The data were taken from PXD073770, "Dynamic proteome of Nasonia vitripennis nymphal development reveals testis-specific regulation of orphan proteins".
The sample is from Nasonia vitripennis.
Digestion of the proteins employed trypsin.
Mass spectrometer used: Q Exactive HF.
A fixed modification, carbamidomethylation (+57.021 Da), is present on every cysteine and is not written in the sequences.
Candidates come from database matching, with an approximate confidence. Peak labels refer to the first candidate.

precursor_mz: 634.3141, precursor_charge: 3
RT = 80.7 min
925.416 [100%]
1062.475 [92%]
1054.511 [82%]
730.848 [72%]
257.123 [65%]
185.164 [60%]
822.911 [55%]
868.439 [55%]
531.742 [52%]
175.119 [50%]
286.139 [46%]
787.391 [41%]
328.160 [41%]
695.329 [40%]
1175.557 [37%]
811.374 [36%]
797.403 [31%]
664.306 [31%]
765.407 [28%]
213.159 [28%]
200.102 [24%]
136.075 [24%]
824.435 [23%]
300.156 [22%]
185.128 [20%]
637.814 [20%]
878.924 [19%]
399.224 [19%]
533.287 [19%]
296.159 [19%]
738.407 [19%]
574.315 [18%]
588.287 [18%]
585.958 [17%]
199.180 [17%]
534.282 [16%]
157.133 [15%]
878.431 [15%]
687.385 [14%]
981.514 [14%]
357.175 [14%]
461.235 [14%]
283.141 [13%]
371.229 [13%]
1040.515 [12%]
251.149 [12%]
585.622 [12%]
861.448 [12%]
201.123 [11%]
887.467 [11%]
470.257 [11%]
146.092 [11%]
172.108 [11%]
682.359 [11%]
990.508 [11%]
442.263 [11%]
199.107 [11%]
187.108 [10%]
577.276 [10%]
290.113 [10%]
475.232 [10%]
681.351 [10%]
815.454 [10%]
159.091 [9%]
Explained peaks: 175.12 -> y1+ +R; 577.28 -> y4+ +CLE; 664.31 -> y5+ +S; 811.37 -> y6+ +F; 925.42 -> y7+ +N; 1062.48 -> y8+ +H; 531.74 -> y8++; 1175.56 -> y9+ +L; 588.29 -> y9++; 637.81 -> y10++ +V; 695.33 -> y11++ +D; 730.85 -> y12++ +A; 787.39 -> y13++ +L; 822.91 -> y14++ +A; 257.12 -> b3+ +GAQ; 328.16 -> b4+ +A; 878.43 -> y15-NH3++; 157.13 -> int. AL-CO; 172.11 -> int. AQ-CO; 185.13 -> int. AL; 185.16 -> int. VL-CO; 200.10 -> int. AQ; 213.16 -> int. VL; 251.15 -> int. LH; 300.16 -> int. LAD
Sequences that fit:
1) GAQALADVLHNFSCLER	0.99
Calculated mass: 1899.9261 Da | Backbone bonds with an ion: 12 of 16 | From protein: Ran-GTPase activating protein 1 C-terminal domain-containing protein (100122043, A0A7M7HD47) | Taxon: Nasonia vitripennis | Measured neutral mass: 1899.920 Da | Residues whose order the peaks leave open: G1-Q3, C14-E16
Probably co-isolated: GDLIAYIESASK, charge 2, m/z 633.83; its peaks: 286.14 -> b3+; 399.22 -> b4+; 470.26 -> b5+; 797.40 -> y7+; 868.44 -> y8+